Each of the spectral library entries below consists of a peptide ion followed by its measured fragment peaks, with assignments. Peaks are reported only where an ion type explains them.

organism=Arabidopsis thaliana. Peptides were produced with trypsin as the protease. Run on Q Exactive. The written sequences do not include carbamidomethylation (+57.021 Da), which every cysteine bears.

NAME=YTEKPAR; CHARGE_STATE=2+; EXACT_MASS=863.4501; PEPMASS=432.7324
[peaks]
(70.066, 28) imm P
(74.061, 1) imm T
(84.045, 8) imm E-H2O
(84.082, 49) imm K-NH3
(102.056, 8) imm E
(112.087, 4) imm R-NH3
(136.076, 100) imm Y
(175.119, 29) y1
(237.123, 25) a2
(247.108, 11) b2-H2O
(265.119, 3) b2
(291.669, 1) y5-H2O^2
(326.182, 6) y3-NH3
(343.209, 55) y3
(351.201, 17) y6^2
(471.305, 31) y4
(600.348, 33) y5
(701.396, 18) y6
Match probability: 99%

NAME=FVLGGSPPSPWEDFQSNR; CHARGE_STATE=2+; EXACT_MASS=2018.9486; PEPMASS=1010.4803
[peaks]
(157.097, 4) int SP-CO
(159.092, 4) imm W
(167.081, 4) int SP-H2O
(175.120, 45) y1
(185.093, 26) int SP
(195.113, 16) int PP
(219.149, 42) a2
(228.133, 4) int LGG
(242.113, 9) int GSP
(247.145, 16) b2
(264.135, 10) int SPP-H2O
(282.146, 47) int SPP
(589.762, 26) y9^2
(651.321, 63) y5
(730.335, 100) y12^2
(895.393, 30) y7
(1161.500, 4) y9-NH3
(1178.526, 70) y9
(1265.547, 25) y10
(1362.612, 49) y11
(1442.630, 9) y12-NH3
(1459.664, 92) y12
Match probability: 99%